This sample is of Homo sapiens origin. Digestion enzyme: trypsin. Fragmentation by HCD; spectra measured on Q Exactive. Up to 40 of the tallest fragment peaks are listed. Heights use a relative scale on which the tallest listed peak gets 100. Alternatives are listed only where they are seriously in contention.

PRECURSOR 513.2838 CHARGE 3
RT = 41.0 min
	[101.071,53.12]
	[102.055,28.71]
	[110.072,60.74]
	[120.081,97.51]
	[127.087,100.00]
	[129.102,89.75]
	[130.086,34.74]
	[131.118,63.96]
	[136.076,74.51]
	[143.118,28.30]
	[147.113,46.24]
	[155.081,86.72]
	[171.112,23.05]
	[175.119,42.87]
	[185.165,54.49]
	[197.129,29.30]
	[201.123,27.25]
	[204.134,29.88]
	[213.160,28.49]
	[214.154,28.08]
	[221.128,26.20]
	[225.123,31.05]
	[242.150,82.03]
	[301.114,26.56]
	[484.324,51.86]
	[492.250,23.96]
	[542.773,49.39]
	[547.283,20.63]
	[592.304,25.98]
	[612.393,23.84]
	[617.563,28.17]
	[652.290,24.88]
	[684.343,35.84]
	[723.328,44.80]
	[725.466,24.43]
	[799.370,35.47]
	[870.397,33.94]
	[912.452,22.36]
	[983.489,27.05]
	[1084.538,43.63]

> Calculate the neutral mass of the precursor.
Applying (m/z − 1.00728) × 3 yields 1536.830 Da.

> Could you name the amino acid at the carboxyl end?
K, that is, lysine.

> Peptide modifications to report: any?
Nope.

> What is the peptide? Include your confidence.
IQIVTALDHNTQGK, probability 99%

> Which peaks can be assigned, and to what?
129.102 y1-H2O; 242.150 b2; 110.072 immonium H; 101.071 immonium Q; 542.773 y10++; 147.113 y1; 1084.538 y10; 684.343 y6; 799.370 y7; 130.086 y1-NH3; 225.123 b2-NH3; 204.134 y2; 214.154 a2; 983.489 y9; 592.304 y11++; 492.250 y9++; 912.452 y8; 547.283 y5